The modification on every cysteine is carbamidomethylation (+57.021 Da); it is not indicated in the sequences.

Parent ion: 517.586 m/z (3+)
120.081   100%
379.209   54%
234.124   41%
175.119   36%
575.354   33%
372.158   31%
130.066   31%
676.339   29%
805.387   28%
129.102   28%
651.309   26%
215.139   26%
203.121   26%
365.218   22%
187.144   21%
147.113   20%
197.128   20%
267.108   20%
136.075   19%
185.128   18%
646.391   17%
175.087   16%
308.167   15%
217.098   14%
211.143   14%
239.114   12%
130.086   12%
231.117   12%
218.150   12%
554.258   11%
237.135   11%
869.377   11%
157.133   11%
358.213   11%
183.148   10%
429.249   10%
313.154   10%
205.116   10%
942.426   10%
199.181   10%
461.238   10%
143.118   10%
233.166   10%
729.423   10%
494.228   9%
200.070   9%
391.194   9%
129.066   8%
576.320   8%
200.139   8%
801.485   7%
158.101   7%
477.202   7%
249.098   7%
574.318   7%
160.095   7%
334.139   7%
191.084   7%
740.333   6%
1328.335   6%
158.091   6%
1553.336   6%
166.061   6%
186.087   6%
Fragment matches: y1 +R = 175.12, y3 +GF = 379.21, y4 +D = 494.23, y6 +M[+15.9949]V = 740.33, y7 +E = 869.38, y1-NH3 = 158.09, y4-NH3 = 477.20, y6-CH4SO = 676.34, a2 = 234.12, AVH internal = 308.17, immonium F = 120.08
First choice: NFIAVHEM[+15.9949]VDGFR, probable
Formula: C69H103N19O20S; Intensity explained: 30%; Bond coverage: 5 of 12; Protein: DNA protection during starvation protein (dps, B4ESX1); Observed mass: 1549.736 Da

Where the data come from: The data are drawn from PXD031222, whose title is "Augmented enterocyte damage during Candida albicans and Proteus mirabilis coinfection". Organisms in this study: Candida albicans and Proteus mirabilis HI4320. Sample details: strain: HI4320; medium: KBM cell culture medium; treatment: none (unconditioned medium); time: 5 h. Proteolysis was carried out with trypsin. Instrument | Q Exactive HF.